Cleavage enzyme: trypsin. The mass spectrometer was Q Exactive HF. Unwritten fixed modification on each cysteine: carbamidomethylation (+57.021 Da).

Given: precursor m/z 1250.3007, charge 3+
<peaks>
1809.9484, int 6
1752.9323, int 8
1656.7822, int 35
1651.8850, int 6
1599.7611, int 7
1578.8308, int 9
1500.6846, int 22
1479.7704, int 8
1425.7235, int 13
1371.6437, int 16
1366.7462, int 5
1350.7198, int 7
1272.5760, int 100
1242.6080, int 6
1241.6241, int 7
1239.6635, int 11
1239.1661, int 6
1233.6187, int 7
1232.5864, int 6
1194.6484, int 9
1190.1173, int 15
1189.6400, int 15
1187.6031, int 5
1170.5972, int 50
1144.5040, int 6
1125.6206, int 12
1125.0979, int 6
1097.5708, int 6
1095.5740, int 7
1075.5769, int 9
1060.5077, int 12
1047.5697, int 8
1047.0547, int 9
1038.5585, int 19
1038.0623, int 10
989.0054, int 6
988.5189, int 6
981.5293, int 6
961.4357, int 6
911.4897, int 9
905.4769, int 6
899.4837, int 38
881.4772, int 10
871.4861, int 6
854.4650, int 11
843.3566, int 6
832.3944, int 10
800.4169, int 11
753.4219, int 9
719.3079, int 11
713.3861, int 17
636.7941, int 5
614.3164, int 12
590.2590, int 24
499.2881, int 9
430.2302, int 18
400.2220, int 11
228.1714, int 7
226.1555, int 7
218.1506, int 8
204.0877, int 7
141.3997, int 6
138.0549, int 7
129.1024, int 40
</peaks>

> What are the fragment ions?
218.1506 y2 +AK, 430.2302 y4 +PD, 590.2590 y5 +C, 719.3079 y6 +E, 832.3944 y7 +L, 961.4357 y8 +E, 1060.5077 y9 +V, 1272.5760 y11 +PD, 636.7941 y11++, 1371.6437 y12 +V, 1500.6846 y13 +E, 1599.7611 y14 +V, 1656.7822 y15 +G, 1425.7235 y27++, 228.1714 b2 +VK, 400.2220 b4 +GD, 499.2881 b5 +V, 614.3164 b6 +D, 713.3861 b7 +V, 800.4169 b8 +S, 899.4837 b9 +V, 1366.7462 b13, 1651.8850 b16 +GDL, 1752.9323 b17 +T, 1809.9484 b18 +G, 905.4769 b18++, 1047.0547 b21++ +PSV, 1075.5769 b22++ +G, 1125.0979 b23++ +V, 1189.6400 b24++ +E, 1239.1661 b25++ +V, 129.1024 y1-H2O, 881.4772 b9-H2O, 988.5189 b20-H2O++, 989.0054 b20-NH3++, 1038.0623 b21-H2O++, 1038.5585 b21-NH3++, 871.4861 a9, 226.1555 int(PK), 1239.6635 b25++ M+1

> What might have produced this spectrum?
VKGDVDVSVPKLEGDLTGPSVGVEVPDVELECPDAK (almost certain, 99%)

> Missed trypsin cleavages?
The sequence shows 2: after K2 and K11.

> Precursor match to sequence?
From the calculated m/z, 1250.2994, an error of +1.0 ppm follows.

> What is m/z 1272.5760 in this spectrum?
For m/z 1272.5760, the assignment is y11: the last 11 residues (PDVELECPDAK), charge 1+.